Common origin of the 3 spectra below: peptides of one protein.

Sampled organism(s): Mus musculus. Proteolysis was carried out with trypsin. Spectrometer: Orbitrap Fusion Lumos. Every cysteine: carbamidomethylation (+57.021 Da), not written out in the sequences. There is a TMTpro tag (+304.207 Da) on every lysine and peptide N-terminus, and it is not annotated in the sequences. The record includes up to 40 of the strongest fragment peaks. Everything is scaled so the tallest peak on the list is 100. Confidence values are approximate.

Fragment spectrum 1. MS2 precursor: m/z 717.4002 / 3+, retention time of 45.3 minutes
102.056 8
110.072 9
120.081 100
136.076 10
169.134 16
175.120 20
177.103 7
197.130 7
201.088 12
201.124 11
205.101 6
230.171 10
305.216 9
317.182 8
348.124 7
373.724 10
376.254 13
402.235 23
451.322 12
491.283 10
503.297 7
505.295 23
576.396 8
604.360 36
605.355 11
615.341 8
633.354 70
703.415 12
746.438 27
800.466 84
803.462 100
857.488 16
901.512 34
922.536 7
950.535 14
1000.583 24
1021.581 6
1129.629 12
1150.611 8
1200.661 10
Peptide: AEQLGFAEVTPVTGASLR (prob. 99%)
Explained peaks: {"120.081": "Imm-F", "803.462": "b5", "800.466": "y8", "633.354": "b3", "901.512": "y9", "746.438": "b4", "1000.583": "y10", "505.295": "b2", "175.120": "y1", "169.134": "int(PV-CO)", "950.535": "b6", "376.254": "b1", "703.415": "y7", "201.088": "int(AE)", "1129.629": "y11", "201.124": "int(VT)", "605.355": "a3", "1200.661": "y12", "305.216": "tag ion", "102.056": "Imm-E", "615.341": "b3-H2O", "1150.611": "b8", "197.130": "int(PV)", "503.297": "y5", "922.536": "a6", "1021.581": "b7"}

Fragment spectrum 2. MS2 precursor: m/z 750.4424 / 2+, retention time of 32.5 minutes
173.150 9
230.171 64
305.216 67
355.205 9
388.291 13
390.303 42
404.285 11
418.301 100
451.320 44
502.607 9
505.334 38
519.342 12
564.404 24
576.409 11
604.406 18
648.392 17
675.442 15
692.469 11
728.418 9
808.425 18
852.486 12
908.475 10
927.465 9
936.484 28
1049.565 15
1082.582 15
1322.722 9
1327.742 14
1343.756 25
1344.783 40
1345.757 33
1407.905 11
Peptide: LTECQLK (prob. 99%)
Explained peaks: {"418.301": "b1", "305.216": "tag ion", "451.320": "y1", "390.303": "a1", "936.484": "b5", "564.404": "y2", "808.425": "b4", "648.392": "b3", "1082.582": "y6", "675.442": "y3-NH3", "1049.565": "b6", "519.342": "b2", "852.486": "y4", "692.469": "y3"}

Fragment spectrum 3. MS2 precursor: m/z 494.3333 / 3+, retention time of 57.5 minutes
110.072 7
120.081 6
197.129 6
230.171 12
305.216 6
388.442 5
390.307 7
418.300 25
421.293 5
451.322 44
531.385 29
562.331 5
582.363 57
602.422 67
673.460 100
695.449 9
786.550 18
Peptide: ILAAIIMK (prob. 99%)
Explained peaks: {"673.460": "b4", "602.422": "b3", "582.363": "y2", "451.322": "y1", "531.385": "b2", "418.300": "b1", "786.550": "b5", "695.449": "y3", "390.307": "a1", "305.216": "tag ion"}

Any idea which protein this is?
Double-stranded RNA-specific adenosine deaminase (Adar, Q99MU3).

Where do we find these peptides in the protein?
LTECQLK (449-455), AEQLGFAEVTPVTGASLR (748-765), ILAAIIMK (817-824).

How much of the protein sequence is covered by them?
33 of its 1178 residues (3%).